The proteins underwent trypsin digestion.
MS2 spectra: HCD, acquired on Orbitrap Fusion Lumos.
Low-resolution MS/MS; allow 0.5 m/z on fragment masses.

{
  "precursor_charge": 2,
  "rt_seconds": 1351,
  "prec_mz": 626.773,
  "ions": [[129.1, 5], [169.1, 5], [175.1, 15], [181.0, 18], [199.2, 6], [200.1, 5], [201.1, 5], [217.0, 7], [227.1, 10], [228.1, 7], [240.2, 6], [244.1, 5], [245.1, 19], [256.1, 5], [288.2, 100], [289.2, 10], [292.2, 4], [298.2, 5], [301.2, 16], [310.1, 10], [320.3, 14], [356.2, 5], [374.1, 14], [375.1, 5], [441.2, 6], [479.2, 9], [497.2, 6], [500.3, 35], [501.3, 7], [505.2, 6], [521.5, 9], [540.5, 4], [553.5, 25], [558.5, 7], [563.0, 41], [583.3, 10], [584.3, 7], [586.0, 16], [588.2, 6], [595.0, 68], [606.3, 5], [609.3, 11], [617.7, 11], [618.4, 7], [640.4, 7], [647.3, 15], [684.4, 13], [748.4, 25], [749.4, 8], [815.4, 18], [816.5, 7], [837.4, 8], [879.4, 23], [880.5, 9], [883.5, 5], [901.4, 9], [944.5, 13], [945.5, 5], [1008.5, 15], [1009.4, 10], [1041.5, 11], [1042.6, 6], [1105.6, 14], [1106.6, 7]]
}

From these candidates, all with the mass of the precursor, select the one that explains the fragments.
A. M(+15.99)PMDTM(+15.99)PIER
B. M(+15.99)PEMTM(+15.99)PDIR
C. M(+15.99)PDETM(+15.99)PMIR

Pick B, M(+15.99)PEMTM(+15.99)PDIR.

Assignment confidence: 99%
Peak labels:
175.1	y1 +R
288.2	y2 +I
500.3	y4 +PD
647.3	y5 +M(+15.99)
748.4	y6 +T
879.4	y7 +M
1008.5	y8 +E
1105.6	y9 +P
553.5	y9²⁺
245.1	b2 +M(+15.99)P
374.1	b3 +E
505.2	b4 +M
606.3	b5 +T
227.1	b2-H2O
356.2	b3-H2O
588.2	b5-H2O
217.0	a2
617.7	precursor-H2O²⁺
375.1	b3 isotope
501.3	y4 isotope
749.4	y6 isotope
880.5	y7 isotope
1009.4	y8 isotope
1106.6	y9 isotope